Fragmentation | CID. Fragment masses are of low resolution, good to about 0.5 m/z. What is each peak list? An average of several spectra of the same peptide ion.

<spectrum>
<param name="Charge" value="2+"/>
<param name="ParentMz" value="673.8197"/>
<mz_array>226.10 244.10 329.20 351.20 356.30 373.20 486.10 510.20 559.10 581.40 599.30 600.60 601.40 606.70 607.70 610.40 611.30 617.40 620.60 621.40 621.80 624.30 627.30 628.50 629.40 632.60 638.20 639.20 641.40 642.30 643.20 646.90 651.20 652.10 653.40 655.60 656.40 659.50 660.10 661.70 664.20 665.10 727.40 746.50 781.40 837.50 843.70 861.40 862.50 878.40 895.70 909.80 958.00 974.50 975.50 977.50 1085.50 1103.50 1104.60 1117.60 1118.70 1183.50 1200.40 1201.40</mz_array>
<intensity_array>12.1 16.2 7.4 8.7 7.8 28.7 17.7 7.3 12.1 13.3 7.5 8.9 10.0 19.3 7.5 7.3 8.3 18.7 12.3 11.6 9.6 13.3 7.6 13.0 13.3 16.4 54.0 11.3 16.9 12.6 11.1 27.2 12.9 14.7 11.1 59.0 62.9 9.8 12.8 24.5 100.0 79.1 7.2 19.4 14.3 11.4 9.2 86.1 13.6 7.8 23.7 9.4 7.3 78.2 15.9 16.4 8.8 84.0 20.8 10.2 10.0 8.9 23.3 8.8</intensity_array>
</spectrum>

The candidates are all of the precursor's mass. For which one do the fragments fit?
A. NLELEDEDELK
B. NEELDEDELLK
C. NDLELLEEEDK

Choose B, NEELDEDELLK.

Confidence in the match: high, 99%
Labelled peaks:
  226.10 b2-H2O
  244.10 b2
  373.20 y3 or b3
  486.10 b4
  599.30 y5-H2O
  601.40 b5
  617.40 y5
  746.50 y6
  861.40 y7
  862.50 y7 isotope
  974.50 y8
  975.50 y8 isotope
  1085.50 y9-H2O
  1103.50 y9
  1104.60 y9 isotope
  1183.50 b10-NH3
  1200.40 b10
  1201.40 b10 isotope